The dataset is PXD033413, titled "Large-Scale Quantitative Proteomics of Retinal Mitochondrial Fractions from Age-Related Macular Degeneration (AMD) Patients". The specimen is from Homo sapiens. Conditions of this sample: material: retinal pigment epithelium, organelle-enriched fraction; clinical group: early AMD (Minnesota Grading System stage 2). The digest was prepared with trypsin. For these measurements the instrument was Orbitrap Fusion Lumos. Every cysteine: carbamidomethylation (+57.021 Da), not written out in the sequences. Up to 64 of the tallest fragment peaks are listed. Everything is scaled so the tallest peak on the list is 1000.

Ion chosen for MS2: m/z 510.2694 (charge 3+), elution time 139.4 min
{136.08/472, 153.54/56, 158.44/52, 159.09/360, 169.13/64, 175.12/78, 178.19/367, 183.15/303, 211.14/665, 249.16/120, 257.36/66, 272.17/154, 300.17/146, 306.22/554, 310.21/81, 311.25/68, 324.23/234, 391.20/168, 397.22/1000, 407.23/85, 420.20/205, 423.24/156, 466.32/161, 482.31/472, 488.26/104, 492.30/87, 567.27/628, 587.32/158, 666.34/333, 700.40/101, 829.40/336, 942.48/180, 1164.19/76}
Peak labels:
  136.08 immonium Y
  175.12 y_1
  249.16 a_2
  310.21 internal PVI
  391.20 b_3
  420.20 y_3
  488.26 b_4
  567.27 y_4
  587.32 b_5
  666.34 y_5
  700.40 b_6
  829.40 y_6
  942.48 y_7
ID: IYNPVIYVFMNR (0.99)
Formula: C73H109N17O17S; Mass error: -2.9 ppm; Explained intensity: 37%; Backbone bonds with an ion: 8 of 11; Neutral mass: 1527.786 Da; Order not shown by the fragments: I1-N3, M10-N11